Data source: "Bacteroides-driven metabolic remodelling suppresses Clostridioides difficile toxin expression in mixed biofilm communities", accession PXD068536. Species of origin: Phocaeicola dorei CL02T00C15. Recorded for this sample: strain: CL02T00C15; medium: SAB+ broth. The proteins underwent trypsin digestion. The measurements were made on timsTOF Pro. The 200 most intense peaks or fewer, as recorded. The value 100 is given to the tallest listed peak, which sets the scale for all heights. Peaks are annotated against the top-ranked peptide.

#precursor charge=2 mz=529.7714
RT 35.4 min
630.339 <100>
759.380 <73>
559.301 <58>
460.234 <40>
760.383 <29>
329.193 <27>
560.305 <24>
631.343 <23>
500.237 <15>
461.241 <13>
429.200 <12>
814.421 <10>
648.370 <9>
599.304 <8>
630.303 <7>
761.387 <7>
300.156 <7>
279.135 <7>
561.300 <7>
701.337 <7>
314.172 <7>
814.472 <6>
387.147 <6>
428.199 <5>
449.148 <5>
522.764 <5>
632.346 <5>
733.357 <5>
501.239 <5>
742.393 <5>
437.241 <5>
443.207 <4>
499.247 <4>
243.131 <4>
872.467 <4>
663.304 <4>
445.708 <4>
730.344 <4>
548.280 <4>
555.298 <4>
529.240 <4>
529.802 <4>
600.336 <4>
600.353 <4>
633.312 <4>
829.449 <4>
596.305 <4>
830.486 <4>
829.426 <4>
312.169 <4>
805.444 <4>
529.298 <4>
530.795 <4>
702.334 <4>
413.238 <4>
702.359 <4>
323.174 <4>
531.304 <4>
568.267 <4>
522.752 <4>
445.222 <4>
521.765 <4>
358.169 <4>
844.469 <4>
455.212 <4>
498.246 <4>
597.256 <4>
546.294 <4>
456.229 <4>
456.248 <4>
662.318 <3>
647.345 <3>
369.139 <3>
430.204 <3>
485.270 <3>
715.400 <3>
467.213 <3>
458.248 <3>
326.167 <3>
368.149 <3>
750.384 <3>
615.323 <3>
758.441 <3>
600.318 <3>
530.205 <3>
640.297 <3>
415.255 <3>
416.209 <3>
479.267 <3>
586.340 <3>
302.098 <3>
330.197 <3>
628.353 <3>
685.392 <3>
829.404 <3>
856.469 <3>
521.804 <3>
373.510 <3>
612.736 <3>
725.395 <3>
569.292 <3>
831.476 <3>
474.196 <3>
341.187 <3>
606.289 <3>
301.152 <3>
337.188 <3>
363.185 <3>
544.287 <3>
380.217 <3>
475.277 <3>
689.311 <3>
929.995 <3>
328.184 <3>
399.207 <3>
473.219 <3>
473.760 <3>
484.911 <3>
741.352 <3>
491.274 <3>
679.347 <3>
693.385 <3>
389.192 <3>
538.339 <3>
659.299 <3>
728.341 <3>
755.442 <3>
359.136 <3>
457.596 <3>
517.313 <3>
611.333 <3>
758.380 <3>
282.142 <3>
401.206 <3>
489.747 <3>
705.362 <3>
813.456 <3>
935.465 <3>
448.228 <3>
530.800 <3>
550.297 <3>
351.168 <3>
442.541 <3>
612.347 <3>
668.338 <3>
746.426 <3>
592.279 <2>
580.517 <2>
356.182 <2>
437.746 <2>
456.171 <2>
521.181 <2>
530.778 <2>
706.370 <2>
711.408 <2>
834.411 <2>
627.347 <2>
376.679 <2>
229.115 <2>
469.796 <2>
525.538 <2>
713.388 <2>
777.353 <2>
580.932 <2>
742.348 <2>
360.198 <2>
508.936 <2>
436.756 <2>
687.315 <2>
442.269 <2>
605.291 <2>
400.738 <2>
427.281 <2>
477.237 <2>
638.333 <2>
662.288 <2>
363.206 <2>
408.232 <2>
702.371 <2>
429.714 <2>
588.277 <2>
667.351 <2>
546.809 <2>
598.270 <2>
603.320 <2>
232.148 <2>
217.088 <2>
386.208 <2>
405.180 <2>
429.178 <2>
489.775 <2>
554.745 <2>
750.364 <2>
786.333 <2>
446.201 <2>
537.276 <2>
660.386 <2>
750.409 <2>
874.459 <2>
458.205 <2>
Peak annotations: b3-H2O (282.142) | b3 (300.156) | y3-NH3 (312.169) | internal-IEA (314.172) | y3 (329.193) | y3+i (330.197) | internal-AVMP (399.207) | a4 (401.206) | internal-IEAV (413.238) | b4 (429.200) | b4+i (430.204) | y4-NH3 (443.207) | y4 (460.234) | y4+i (461.241) | b5 (500.237) | b5+i (501.239) | y5 (559.301) | y5+i (560.305) | b6 (599.304) | y6 (630.339) | y6+i (631.343) | y6+2i (632.346) | b7 (730.344) | y7 (759.380) | y7+i (760.383) | y7+2i (761.387) | y8 (872.467)
Call: ADIEAVMPGR (prob. 99%)
PTMs: none | Formula: C44H75N13O15S | Precursor mass error: +5.3 ppm | Backbone bonds with an ion: 6 of 9 | Precursor neutral mass: 1057.528 Da | Order not shown by the fragments: A1-D2, P8-R10